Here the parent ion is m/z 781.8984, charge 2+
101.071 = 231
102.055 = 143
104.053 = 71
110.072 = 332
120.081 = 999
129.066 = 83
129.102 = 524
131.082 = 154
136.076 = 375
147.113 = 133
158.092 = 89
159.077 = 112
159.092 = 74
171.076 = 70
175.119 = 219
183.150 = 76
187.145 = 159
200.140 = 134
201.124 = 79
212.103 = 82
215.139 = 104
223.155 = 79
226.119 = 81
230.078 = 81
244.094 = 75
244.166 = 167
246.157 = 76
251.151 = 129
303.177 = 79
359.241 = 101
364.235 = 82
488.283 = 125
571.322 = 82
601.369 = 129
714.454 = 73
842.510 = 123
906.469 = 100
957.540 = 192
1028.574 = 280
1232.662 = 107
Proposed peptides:
1. SANGGFADQLLELAR picked at isotope +1, probable, 90%
Mods: none | Formula: C67H108N20O23 | Theoretical neutral mass: 1560.7896 Da | Matched intensity: 50% | Bond coverage: 11 of 14
Annotated peaks:
175.119 → y1
246.157 → y2
359.241 → y3
488.283 → y4
601.369 → y5
714.454 → y6
842.510 → y7
957.540 → y8
1028.574 → y9
1232.662 → y11
159.077 → b2
158.092 → y1-17
131.082 → a2
244.094 → DQ internal
101.071 → immonium Q
102.055 → immonium E
120.081 → immonium F

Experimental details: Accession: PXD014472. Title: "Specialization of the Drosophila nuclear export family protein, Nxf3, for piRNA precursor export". The sample was sourced from Drosophila melanogaster. Digest: trypsin. Fragmentation by HCD; spectra measured on Q Exactive HF.